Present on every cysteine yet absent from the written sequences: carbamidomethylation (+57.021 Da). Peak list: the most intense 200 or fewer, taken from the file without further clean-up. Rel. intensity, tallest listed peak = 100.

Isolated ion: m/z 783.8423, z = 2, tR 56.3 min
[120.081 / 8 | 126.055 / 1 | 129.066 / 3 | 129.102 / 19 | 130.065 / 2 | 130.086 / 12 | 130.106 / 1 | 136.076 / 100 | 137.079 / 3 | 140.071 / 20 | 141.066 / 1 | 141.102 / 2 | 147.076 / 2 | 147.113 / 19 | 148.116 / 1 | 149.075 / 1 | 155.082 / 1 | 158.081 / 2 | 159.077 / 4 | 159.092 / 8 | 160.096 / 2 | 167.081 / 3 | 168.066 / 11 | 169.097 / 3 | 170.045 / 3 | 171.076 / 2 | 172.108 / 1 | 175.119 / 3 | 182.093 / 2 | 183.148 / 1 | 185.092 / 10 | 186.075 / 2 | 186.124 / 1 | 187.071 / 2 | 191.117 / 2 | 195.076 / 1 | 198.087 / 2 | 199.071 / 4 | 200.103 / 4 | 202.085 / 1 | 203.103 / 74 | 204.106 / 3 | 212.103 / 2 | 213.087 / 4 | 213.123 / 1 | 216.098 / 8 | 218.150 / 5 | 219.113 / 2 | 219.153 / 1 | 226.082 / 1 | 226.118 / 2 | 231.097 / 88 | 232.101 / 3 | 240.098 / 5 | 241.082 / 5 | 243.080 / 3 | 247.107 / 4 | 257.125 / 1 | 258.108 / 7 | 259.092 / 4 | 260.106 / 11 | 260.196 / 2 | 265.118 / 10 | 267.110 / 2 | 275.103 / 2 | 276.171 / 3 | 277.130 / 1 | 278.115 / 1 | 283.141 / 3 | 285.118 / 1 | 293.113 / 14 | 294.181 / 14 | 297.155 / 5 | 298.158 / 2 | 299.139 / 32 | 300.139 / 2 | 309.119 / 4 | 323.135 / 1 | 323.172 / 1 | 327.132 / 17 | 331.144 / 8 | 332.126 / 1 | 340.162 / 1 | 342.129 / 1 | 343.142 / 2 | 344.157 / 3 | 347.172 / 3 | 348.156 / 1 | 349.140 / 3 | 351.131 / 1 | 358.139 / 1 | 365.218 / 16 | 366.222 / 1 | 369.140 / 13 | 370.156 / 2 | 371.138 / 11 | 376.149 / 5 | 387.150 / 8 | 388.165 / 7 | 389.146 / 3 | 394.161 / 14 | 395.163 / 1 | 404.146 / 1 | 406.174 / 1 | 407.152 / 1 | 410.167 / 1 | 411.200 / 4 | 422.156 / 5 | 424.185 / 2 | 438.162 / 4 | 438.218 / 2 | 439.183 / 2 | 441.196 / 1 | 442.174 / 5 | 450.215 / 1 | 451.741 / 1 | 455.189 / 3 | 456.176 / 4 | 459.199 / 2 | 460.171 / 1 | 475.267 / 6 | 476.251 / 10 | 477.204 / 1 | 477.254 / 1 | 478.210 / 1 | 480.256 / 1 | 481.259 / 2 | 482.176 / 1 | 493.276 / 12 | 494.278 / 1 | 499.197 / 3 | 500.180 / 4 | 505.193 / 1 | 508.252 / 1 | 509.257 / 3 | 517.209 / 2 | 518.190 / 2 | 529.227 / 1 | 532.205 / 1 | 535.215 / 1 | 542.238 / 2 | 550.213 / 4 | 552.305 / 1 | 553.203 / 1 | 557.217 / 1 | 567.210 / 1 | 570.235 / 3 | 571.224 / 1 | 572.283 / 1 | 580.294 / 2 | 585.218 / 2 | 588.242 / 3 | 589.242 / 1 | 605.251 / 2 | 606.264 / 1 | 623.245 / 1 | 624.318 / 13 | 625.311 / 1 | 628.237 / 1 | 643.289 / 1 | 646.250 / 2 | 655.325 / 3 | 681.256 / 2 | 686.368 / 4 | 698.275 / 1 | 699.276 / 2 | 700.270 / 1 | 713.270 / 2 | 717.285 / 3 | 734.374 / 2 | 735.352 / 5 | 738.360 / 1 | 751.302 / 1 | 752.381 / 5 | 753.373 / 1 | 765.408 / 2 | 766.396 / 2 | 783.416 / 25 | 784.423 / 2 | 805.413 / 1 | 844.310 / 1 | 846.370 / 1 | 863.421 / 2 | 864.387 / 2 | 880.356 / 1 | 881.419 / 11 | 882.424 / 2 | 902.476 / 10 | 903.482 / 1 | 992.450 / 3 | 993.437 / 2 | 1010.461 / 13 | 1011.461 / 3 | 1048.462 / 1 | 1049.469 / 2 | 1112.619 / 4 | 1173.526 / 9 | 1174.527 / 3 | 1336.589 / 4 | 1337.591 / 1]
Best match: TEYYEEQMQAFK, probability 99%
PTMs: none
Chemical formula: C70H99N15O24S
Bonds covered: 10 of 11
Measured neutral mass: 1565.670 Da
Residues whose order the peaks leave open: T1-E2
Peak annotations:
immonium F 120.081
y1-H2O 129.102
y1-NH3 130.086
y1-H2O isotope 130.106
immonium Y 136.076
immonium Y isotope 137.079
y1 147.113
y1 isotope 148.116
QA-CO internal 172.108
AF-CO internal 191.117
QA internal 200.103
a2 203.103
a2 isotope 204.106
b2-H2O 213.087
AF internal 219.113
b2 231.097
b2 isotope 232.101
EQ-H2O internal 240.098
EE-H2O internal 241.082
EQ internal 258.108
EE internal 259.092
QM internal 260.106
EY-CO internal 265.118
EY-H2O internal 275.103
y2-H2O 276.171
EY internal 293.113
y2 294.181
YY-CO internal 299.139
YY-CO internal isotope 300.139
YY internal 327.132
MQA internal 331.144
QAF internal 347.172
y3 365.218
y3 isotope 366.222
EEQ-H2O internal 369.140
EQM-H2O internal 371.138
b3-H2O 376.149
EEQ internal 387.150
QMQ internal 388.165
EQM internal 389.146
b3 394.161
b3 isotope 395.163
YEE-H2O internal 404.146
YEE internal 422.156
EYY internal 456.176
QMQA internal 459.199
y4-H2O 475.267
y4-NH3 476.251
y4-NH3 isotope 477.254
MQAF internal 478.210
y4 493.276
y4 isotope 494.278
EQMQ internal 517.209
EEQM internal 518.190
YEEQ internal 550.213
EYYE internal 585.218
y5 624.318
y6-NH3 735.352
y6 752.381
y7-NH3 864.387
y7 881.419
y7 isotope 882.424
y8-H2O 992.450
y8-NH3 993.437
y8 1010.461
y8 isotope 1011.461
y9 1173.526
y9 isotope 1174.527
y10 1336.589
y10 isotope 1337.591

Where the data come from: Proteins were subjected to digestion with trypsin. These spectra were measured on Q Exactive.